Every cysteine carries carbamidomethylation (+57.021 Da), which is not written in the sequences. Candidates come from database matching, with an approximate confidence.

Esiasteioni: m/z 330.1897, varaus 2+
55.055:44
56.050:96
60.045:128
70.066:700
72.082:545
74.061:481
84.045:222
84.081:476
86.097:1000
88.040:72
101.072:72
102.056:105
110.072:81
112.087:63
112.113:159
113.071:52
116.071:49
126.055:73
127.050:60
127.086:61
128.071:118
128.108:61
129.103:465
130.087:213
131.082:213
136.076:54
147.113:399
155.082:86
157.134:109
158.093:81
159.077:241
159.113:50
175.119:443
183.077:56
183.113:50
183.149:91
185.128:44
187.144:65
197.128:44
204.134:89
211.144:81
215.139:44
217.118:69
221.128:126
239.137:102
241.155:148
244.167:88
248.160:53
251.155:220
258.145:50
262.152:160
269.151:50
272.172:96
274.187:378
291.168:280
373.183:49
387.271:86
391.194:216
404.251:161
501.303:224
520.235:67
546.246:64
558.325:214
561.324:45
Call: TGPLSGK [near certain]
Modified residues: none; Elemental formula: C28H50N8O10; Monoisotopic mass: 658.3650 Da; Bonds covered: 6 of 6; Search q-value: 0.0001; Neutral mass: 658.365 Da; Residues whose order the peaks leave open: none
Marked peaks:
  60.05 Imm-S
  70.07 Imm-P
  74.06 a1
  84.08 Imm-K-NH3
  86.10 Imm-L/I
  127.09 internal-GP-CO
  129.10 y1-H2O
  130.09 y1-NH3
  131.08 a2
  147.11 y1
  155.08 internal-GP
  159.08 b2
  183.15 internal-PL-CO
  204.13 y2
  211.14 internal-PL
  251.16 y5 2+
  258.15 internal-LSG
  291.17 y3
  404.25 y4
  501.30 y5
  558.33 y6

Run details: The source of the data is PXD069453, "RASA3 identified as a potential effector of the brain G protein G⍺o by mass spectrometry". The sample comes from Mus musculus. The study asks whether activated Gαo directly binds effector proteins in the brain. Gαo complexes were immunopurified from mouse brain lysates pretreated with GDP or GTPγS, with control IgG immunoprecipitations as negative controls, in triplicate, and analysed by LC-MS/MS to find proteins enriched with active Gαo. Sample details: material: whole brain lysate immunoprecipitate; treatment: anti-Gαo IP, GTPγS; dose: 100 µM nucleotide; extract: gel plug in-gel tryptic digest. Proteolysis was carried out with trypsin. Run on Q Exactive Plus, fragmented with HCD.